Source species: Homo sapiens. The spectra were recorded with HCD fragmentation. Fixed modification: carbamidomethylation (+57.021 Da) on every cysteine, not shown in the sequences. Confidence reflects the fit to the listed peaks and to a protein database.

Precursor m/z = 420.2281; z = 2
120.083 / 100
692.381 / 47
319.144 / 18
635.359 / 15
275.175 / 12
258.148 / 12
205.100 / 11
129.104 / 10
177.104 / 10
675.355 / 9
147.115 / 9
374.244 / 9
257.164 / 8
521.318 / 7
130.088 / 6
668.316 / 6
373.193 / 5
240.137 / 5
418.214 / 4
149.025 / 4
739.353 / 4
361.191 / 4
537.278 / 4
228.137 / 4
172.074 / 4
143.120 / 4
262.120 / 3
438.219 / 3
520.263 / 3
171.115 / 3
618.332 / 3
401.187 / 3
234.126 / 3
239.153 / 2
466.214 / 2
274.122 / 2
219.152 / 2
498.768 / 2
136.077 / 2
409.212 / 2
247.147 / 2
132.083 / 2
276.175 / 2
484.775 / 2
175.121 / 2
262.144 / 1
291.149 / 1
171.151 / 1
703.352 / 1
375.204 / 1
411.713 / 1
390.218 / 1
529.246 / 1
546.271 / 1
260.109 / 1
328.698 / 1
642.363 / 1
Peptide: FGNFVQK, very strong
PTMs: none; Chemical formula: C40H58N10O10; Theoretical neutral mass: 838.4337 Da; Share of listed intensity explained: 83%; Protein: Fibrinogen-like protein 1 (FGL1, Q08830); Position in protein: 144-150; Organism: Homo sapiens; Order not fixed by the main ion series: none
Peaks accounted for: F immonium at 120.083, y1-H2O at 129.104, y1-NH3 at 130.088, y1 at 147.115, int GN at 172.074, a2 at 177.104, b2 at 205.100, int FV-CO at 219.152, int VQ at 228.137, int NF-CO at 234.126, int FV at 247.147, y2-H2O at 257.164, y2-NH3 at 258.148, int NF at 262.120, y2 at 275.175, a3 at 291.149, b3 at 319.144, int NFV at 361.191, y3 at 374.244, int FVQ at 375.204, precursor-NH3++ at 411.713, int GNFV at 418.214, a4 at 438.219, b4 at 466.214, y4 at 521.318, y5-NH3 at 618.332, y5 at 635.359, y6-NH3 at 675.355, y6 at 692.381